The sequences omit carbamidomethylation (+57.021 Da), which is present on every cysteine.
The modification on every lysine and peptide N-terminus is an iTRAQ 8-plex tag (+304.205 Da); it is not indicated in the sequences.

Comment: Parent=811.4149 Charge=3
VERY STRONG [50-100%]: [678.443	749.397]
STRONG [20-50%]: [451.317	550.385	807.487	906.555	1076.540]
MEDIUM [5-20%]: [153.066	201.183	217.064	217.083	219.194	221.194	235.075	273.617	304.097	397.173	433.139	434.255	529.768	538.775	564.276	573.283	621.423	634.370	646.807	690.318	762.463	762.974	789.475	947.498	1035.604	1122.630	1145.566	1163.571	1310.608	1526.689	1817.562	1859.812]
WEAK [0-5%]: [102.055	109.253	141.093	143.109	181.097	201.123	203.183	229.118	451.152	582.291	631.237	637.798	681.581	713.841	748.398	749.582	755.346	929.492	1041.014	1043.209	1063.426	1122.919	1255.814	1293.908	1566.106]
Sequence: ESLDPTESM(ox)SEVEGAVK
Match confidence: 99%
Modified residues: oxidation on M9; Calculated mass: 2431.2250 Da; Error: -0.9 ppm
Peak identities: y1 = 451.32; y2 = 550.39; y3 = 621.42; y4 = 678.44; y5 = 807.49; y6 = 906.56; y7 = 1035.60; y8 = 1122.63; b1 = 434.26; b3 = 634.37; b4 = 749.40; b6 = 947.50; b7 = 1076.54; b8 = 1163.57; b9 = 1310.61; b11 = 1526.69; y5-H2O = 789.48; b6-H2O = 929.49; b8-H2O = 1145.57; internal SL = 201.12; internal SM(ox)-H2O = 217.06; internal ES = 217.08; internal LD = 229.12; internal SM(ox) = 235.08; internal ESM(ox)S = 451.15; immonium E = 102.06

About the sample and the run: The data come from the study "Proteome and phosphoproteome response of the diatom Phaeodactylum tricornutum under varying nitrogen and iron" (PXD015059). Biological source: Phaeodactylum tricornutum. Experimental condition: material: cells; fraction: fraction 2. Instrument: LTQ Orbitrap Velos.